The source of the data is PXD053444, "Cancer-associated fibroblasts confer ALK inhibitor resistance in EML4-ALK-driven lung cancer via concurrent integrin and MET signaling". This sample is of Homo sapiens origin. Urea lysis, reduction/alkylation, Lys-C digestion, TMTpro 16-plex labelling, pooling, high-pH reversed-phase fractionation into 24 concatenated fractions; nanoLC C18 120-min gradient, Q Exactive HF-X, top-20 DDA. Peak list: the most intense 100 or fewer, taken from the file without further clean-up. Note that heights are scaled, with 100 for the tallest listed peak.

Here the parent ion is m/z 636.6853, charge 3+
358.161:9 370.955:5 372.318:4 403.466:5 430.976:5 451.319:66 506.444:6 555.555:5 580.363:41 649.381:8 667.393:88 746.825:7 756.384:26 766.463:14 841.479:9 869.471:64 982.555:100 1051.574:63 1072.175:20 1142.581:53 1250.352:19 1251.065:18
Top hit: [Acetyl]-SDILRELLC[Carbamidomethyl]VSEK[TMTpro], 0.99
Formula: C76[13C]7H143N19[15N]2O27S | Calculated mass: 1907.0359 Da | Precursor mass error: -0.9 ppm | Share of listed intensity explained: 75% | Bonds covered: 8 of 12 | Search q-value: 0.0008 | From protein: Inositol polyphosphate 1-phosphatase (INPP1, P49441) | Residues: 2-14 | Species: Homo sapiens | Observed mass: 1907.034 Da
Explained peaks: 358.16 b3, 451.32 y1, 580.36 y2, 649.38 y3-H2O, 667.39 y3, 756.38 b6, 766.46 y4, 841.48 a7, 869.47 b7, 982.56 b8, 1142.58 b9